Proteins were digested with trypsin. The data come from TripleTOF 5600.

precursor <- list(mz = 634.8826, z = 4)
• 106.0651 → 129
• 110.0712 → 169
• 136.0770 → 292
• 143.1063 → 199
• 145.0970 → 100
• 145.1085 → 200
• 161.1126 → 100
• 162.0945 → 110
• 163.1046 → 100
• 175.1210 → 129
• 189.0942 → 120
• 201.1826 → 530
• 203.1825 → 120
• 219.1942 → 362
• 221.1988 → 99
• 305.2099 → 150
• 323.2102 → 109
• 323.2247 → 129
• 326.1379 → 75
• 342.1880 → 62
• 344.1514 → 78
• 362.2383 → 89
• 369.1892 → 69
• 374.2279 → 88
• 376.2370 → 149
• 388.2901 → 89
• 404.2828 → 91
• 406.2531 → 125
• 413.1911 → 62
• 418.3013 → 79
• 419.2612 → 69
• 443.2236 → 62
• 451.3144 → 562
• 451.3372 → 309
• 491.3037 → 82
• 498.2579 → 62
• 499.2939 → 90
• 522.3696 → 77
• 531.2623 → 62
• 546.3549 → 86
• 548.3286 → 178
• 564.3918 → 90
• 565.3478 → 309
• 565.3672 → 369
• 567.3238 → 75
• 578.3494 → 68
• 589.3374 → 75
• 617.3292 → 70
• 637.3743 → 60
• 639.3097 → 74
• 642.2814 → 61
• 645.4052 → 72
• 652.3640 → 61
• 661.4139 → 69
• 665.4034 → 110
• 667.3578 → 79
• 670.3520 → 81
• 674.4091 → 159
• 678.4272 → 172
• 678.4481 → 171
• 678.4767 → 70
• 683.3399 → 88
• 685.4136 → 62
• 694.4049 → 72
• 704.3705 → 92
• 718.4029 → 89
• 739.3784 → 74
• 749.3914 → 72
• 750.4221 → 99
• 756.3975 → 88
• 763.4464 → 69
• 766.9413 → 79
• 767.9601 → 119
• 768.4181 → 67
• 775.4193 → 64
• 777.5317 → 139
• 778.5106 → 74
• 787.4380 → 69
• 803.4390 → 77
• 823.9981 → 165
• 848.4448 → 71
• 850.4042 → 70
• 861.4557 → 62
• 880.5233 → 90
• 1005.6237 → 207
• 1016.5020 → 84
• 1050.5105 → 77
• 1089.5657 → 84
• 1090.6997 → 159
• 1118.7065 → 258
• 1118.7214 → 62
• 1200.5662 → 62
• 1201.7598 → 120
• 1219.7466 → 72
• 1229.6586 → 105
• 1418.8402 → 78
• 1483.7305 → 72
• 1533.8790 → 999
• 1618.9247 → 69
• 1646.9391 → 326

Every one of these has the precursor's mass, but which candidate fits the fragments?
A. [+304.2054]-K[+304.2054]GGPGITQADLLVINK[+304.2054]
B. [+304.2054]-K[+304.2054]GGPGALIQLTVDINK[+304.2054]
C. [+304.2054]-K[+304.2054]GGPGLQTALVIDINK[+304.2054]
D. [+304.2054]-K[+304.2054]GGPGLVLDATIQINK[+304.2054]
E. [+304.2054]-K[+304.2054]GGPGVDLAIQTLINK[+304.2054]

Option A: [+304.2054]-K[+304.2054]GGPGITQADLLVINK[+304.2054]. b and y ions matched to peaks: 13 for A, 5 for B, 8 for C, 6 for D and 5 for E.

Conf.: 99%
Annotated peaks:
whole tag	305.2099
y1	451.3144
y2-NH3	548.3286
y2	565.3672
y3-NH3	661.4139
b8-H2O 2+	665.4034
b8 2+	674.4091
y3	678.4481
b11 2+	823.9981
b12 2+	880.5233
b5	1005.6237
y7	1118.7065
b6	1118.7214
b7-H2O	1201.7598
b7	1219.7466
b9	1418.8402
b10	1533.8790
b11	1646.9391